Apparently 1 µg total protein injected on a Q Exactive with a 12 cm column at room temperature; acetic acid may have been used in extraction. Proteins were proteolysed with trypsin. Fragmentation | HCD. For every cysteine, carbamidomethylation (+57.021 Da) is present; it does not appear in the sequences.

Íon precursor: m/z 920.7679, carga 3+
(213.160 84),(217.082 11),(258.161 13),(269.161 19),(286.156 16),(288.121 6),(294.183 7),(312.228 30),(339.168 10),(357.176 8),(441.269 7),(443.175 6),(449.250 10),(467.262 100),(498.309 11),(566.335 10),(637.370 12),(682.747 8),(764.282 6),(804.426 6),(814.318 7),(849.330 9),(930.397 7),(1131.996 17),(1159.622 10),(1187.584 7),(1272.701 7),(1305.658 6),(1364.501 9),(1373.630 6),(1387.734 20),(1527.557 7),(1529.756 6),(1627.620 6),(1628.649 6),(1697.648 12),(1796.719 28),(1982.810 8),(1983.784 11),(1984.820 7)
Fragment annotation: 467.262: y4, 213.160: b2, 312.228: b3, 269.161: y2, 1131.996: y20 2+, 286.156: int. VW, 258.161: int. VW-CO, 637.370: y6, 498.309: b4, 217.082: int. TD, 566.335: y5, 449.250: y4-H2O, 1529.756: y14, 443.175: int. PTDE, 1305.658: y12
ID: VIVWPTDEMCSHGYADYVAVPTLH
Conf.: highly likely, 90%
Chemical formula: C125H182N30O37S2
Calculated monoisotopic mass: 2759.2724 Da
Error: +3.4 ppm
Precursor neutral mass: 2759.282 Da
Specificity: one end was not made by the enzyme